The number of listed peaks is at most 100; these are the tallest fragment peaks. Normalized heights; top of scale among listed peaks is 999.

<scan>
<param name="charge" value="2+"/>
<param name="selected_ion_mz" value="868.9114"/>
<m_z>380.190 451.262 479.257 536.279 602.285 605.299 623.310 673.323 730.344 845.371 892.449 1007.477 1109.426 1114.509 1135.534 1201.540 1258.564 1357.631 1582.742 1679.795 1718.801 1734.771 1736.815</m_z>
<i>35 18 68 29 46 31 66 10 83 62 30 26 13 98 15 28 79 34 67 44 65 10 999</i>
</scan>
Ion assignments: 1109.426 = y9+, 1114.509 = b9-NH3+, 1736.815 = p+
Peptide candidates:
1. C[Carbamidomethyl]KILIC[Carbamidomethyl]DNNDQTSR (prob. 60%)
2. another sequence or form (prob. 40%)

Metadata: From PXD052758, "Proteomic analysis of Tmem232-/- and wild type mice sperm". The specimen is from Mus musculus. Sample details: material: sperm from caudal epididymis; time: 8 weeks old; multiplexed genotypes: Tmem232 knockout and wild type. Proteins were proteolysed with trypsin. Acquired on timsTOF Pro. Charge deconvolution was applied to those fragments whose charge was readable.